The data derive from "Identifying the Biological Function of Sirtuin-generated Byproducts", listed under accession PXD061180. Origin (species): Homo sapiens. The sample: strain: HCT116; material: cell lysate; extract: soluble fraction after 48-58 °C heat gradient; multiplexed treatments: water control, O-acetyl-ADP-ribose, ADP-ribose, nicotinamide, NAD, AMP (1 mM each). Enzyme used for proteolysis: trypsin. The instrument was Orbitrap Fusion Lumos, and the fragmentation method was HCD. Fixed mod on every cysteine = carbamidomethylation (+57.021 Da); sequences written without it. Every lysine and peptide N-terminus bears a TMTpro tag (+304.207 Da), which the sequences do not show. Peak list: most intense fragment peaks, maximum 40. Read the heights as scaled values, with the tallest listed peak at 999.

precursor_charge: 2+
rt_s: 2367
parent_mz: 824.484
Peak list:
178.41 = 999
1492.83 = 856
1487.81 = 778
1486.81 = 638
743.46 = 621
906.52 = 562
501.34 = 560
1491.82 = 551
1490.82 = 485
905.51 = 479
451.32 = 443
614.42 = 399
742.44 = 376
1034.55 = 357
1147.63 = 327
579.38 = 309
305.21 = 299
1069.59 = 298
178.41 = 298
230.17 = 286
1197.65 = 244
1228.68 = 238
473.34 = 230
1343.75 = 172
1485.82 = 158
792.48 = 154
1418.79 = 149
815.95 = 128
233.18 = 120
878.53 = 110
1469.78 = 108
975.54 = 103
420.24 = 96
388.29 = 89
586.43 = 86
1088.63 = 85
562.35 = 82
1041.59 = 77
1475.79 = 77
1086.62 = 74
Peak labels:
ion	m/z
y1	451.32
y2	579.38
y3	742.44
y4	905.51
y5	1034.55
y6	1147.63
b2	501.34
b3	614.42
b4	743.46
b5	906.52
b6	1069.59
b7	1197.65
y2-NH3	562.35
a2	473.34
a3	586.43
a5	878.53
a6	1041.59
intact tag	305.21
Peptide matches:
1) PVLEYYQK (almost certain, 99%)
Modified residues: only the fixed ones
Chemical formula: C66[13C]14H124N12[15N]4O20
Calculated monoisotopic mass: 1646.9529 Da
Bond coverage: 6 of 7
Source protein: GTP:AMP phosphotransferase AK3, mitochondrial (AK3, Q9UIJ7)
Stretches of unproven order: P1-V2